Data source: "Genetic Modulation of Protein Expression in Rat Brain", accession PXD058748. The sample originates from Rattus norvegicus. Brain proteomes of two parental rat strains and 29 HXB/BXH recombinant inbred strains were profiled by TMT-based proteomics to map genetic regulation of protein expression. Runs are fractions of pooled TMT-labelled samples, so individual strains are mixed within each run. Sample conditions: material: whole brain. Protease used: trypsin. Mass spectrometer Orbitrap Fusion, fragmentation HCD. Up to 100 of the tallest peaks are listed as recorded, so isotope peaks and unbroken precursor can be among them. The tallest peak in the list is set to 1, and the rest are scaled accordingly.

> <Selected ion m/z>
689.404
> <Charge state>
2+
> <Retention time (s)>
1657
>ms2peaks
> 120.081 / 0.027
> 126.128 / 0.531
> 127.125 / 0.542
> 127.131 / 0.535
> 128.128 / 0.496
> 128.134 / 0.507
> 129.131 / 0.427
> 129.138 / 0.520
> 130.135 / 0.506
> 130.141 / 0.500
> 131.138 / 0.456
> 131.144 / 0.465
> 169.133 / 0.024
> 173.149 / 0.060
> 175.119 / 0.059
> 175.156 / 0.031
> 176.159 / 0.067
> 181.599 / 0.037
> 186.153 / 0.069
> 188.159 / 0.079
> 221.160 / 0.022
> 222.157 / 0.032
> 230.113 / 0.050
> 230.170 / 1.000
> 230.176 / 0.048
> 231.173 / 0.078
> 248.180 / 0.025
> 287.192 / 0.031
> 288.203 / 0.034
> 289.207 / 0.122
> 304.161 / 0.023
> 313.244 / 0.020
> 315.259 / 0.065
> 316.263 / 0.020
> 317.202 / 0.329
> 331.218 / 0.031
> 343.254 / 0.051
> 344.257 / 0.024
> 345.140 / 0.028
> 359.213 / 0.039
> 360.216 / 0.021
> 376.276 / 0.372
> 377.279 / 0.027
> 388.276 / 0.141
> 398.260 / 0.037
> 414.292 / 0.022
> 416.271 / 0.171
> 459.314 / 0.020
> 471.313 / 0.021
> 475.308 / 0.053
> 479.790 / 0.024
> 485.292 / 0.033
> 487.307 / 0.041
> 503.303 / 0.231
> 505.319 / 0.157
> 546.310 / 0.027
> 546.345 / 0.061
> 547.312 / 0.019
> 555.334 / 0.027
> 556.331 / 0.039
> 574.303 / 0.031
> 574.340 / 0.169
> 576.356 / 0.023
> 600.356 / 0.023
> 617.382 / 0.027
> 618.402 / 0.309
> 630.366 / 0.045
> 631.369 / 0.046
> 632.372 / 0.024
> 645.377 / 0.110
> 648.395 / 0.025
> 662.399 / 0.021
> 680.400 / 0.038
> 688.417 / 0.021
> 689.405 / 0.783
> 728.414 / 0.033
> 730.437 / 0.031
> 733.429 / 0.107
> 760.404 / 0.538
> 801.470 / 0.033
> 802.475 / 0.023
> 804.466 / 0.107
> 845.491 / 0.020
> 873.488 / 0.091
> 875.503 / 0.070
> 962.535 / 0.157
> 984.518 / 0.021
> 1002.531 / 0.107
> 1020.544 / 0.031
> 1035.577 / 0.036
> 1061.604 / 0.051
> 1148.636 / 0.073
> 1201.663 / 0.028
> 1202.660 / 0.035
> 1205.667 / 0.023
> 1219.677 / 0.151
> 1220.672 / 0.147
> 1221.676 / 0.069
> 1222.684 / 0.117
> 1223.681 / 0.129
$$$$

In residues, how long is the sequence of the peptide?
9 residues.

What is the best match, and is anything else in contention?
(+229.16)-SVSAADLEK(+229.16) [high]

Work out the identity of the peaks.
reporter at 126.128; reporter at 127.125; reporter at 127.131; reporter at 128.128; reporter at 128.134; reporter at 129.131; reporter at 129.138; reporter at 130.135; reporter at 130.141; reporter at 131.138; reporter at 131.144; internal SAA at 230.113; intact tag at 230.170; intact tag 13C at 231.173; a1 at 289.207; b1 at 317.202; internal SAAD at 345.140; y1 at 376.276; y1 13C at 377.279; a2 at 388.276; b2-H2O at 398.260; b2 at 416.271; a3 at 475.308; b3-H2O at 485.292; y2-H2O at 487.307; b3 at 503.303; y2 at 505.319; a4 at 546.345; b4-H2O at 556.331; b4 at 574.340; a5 at 617.382; y3 at 618.402; b5 at 645.377; parent-H2O++ at 680.400; parent++ at 689.405; y4 at 733.429; b6 at 760.404; y5 at 804.466; a7 at 845.491; b7 at 873.488; y6 at 875.503; y7 at 962.535; b8-H2O at 984.518; b8 at 1002.531; y8 at 1061.604

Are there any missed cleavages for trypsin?
Count: 0.

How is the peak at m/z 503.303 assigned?
The peak at m/z 503.303 is assigned to b3, which represents the first 3 residues (SVS), charge 1+.

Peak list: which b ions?
b1, b2, b3, b4, b5, b6, b7 and b8.

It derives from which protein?
Katanin p60 ATPase-containing subunit A-like 1 (Katnal1, Q5XIK7), residues 469 to 477.